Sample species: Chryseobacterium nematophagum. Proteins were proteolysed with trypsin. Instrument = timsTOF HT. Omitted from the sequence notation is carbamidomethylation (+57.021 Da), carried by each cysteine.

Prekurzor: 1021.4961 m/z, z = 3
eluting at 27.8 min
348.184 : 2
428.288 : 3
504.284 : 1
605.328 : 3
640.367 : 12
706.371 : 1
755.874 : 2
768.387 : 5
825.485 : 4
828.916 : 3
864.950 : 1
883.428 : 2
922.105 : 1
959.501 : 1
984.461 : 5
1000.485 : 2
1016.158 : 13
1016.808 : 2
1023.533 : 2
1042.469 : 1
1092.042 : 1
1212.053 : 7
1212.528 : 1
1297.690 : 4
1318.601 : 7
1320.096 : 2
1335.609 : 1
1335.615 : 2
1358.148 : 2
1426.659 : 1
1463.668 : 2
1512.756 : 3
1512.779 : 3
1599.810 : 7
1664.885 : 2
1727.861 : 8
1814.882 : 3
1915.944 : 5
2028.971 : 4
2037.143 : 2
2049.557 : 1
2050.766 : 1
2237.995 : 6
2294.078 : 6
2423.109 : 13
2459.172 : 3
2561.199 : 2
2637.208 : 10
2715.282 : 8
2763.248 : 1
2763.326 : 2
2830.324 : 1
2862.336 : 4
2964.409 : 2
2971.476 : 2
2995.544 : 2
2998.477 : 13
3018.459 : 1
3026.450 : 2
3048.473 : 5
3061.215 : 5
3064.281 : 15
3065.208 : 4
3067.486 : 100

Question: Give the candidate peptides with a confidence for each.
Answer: {"VTVKPN[Deamidated]GKPVM[Oxidation]ENTSGASTYTDYTGVNSK": 0.98}

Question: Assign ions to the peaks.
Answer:
348.184  y(3)
428.288  b(4)
504.284  y(5)
605.328  y(6)
640.367  b(6)
706.371  b(13)++
768.387  y(7)
825.485  b(8)
828.916  b(16)++
883.428  y(8)
984.461  y(9)
1212.053  y(23)++
1297.690  b(12)
1318.601  y(12)-NH3
1335.609  y(12)
1358.148  b(26)++
1463.668  y(14)
1512.779  b(14)
1599.810  b(15)
1727.861  b(17)
1814.882  b(18)
1915.944  b(19)
2237.995  y(21)
2423.109  y(23)
2715.282  b(26)
2763.248  y(26)
2862.336  y(27)

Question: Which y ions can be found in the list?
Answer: y3, y5, y6, y7, y8, y9, y12, y14, y21, y23, y26 and y27.

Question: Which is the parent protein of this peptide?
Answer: T9SS C-terminal target domain-containing protein (D1631_17415, A0A3M7TKL3), residues 1285 to 1313 (not unique: other genes encoding it, 1).